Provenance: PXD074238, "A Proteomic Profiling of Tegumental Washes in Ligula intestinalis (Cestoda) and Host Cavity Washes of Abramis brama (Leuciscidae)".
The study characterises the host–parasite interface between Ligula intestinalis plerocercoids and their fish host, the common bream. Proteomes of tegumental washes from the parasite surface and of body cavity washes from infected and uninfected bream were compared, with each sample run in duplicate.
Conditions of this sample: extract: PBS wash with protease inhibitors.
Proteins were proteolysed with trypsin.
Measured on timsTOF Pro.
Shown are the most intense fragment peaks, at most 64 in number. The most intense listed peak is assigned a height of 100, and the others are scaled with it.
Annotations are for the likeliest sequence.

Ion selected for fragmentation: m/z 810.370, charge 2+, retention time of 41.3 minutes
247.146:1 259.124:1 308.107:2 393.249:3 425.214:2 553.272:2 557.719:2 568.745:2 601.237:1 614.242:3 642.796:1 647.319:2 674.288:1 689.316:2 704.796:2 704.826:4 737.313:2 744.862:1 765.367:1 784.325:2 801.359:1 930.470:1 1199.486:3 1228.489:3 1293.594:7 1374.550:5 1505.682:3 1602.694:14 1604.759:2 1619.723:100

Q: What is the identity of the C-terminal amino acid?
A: K, lysine.

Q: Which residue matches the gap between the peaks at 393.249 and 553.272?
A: Difference 160.023, in line with cysteine (C) with carbamidomethylation (residue mass 160.031).

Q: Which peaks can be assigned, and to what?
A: 393.25 y3, 553.27 y4, 1293.59 y10, 647.32 y10^2+, 704.83 y11^2+, 1505.68 y12, 784.33 b7, 614.24 b10^2+, 1374.55 b11, 737.31 b12^2+, 801.36 p-18^2+, 1619.72 p

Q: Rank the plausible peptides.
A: NPDGDREPWC[Carbamidomethyl]FVK
Confidence: 99%

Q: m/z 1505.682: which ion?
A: The peak at m/z 1505.682 comes from y12, that is, the last 12 residues (PDGDREPWCFVK), charge 1+.

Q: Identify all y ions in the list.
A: y3, y4, y10, y11 and y12.

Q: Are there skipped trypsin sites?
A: Missed after R6; count 1.

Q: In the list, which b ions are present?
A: b7, b10, b11 and b12.